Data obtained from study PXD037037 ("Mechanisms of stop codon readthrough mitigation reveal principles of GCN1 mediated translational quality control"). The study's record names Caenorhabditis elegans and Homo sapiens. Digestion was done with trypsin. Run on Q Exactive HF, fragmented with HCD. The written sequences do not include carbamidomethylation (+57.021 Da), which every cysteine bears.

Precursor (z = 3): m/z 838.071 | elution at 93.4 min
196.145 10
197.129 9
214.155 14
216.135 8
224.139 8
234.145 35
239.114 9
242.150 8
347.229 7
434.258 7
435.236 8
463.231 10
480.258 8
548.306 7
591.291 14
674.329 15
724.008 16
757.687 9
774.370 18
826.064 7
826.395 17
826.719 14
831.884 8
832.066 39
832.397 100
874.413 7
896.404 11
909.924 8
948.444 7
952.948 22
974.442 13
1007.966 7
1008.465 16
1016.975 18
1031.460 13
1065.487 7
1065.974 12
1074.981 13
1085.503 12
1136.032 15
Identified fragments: 234.15 is y2, 347.23 is y3, 434.26 is y4, 548.31 is y5, 674.33 is y12^2, 774.37 is y14^2, 831.88 is y15^2, 896.40 is y16^2, 952.95 is y17^2, 1016.98 is y18^2, 1085.50 is y19^2, 724.01 is y19^3, 1136.03 is y20^2, 757.69 is y20^3, 242.15 is b2, 480.26 is b4, 216.14 is y2-H2O, 974.44 is y9-NH3, 1007.97 is y18-H2O^2, 1008.47 is y18-NH3^2, 224.14 is b2-H2O, 463.23 is b4-NH3, 591.29 is b5-NH3, 948.44 is b8-NH3, 909.92 is b16-NH3^2, 1031.46 is b18-NH3^2, 1074.98 is b19-NH3^2, 214.16 is a2, 832.07 is precursor-H2O^3, 832.40 is precursor-NH3^3, 239.11 is internal TH
Best hit: QLTHQLEDAEERADQAENSLSK [very high]
Modified residues: none | Formula: C102H166N32O42 | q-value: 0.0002 | Species: Caenorhabditis elegans | Neutral mass: 2511.191 Da